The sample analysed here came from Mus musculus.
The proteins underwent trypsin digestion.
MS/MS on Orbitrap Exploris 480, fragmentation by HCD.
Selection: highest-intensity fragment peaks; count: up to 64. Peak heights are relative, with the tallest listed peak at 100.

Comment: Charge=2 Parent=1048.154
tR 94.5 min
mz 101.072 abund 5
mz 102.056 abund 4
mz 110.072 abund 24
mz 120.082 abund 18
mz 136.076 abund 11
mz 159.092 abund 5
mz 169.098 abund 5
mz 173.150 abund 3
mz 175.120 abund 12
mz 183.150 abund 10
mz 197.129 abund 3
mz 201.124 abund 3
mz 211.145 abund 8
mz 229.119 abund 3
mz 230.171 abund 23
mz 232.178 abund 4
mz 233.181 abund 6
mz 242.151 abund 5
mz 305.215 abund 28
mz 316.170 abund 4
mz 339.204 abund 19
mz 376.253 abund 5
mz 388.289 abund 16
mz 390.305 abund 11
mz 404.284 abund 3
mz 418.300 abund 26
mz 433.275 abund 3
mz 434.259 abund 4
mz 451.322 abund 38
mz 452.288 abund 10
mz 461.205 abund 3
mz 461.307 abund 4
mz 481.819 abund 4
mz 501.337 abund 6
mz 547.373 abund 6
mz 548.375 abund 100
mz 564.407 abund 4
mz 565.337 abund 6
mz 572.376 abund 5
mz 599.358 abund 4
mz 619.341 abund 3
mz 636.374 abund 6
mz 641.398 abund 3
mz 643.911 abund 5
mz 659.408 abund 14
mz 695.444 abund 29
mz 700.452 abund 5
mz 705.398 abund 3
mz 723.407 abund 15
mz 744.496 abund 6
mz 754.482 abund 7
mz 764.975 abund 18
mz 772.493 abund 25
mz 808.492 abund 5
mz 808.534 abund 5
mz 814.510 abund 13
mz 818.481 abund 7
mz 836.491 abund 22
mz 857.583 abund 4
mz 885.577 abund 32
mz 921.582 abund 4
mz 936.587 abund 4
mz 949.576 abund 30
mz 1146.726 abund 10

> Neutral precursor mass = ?
From (m/z − 1.00728) × 2 we get 2094.293 Da.

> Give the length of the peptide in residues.
Length: 13 residues.

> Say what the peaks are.
y1 at 451.322, y2 at 548.375, y3 at 695.444, y4 at 808.534, y5 at 936.587, y7 at 1146.726, b1 at 418.300, b2 at 565.337, b3 at 636.374, b4 at 723.407, b5 at 836.491, b6 at 949.576, b2-CH4SO at 501.337, b3-CH4SO at 572.376, b4-CH4SO at 659.408, b4-H2O at 705.398, b5-CH4SO at 772.493, b5-H2O at 818.481, b6-CH4SO at 885.577, a1 at 390.305, a5 at 808.492, a6 at 921.582, LP-CO internal at 183.150, SL internal at 201.124, LP internal at 211.145, IQ internal at 242.151, PIQ internal at 339.204, LPIQ internal at 452.288, PIQLF internal at 599.358, imm Q at 101.072, imm F at 120.082, tag ion at 305.215

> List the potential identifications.
[+304.2071]-LM[+15.9949]ASLLPIQLFPK[+304.2071], high

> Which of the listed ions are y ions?
y1, y2, y3, y4, y5 and y7.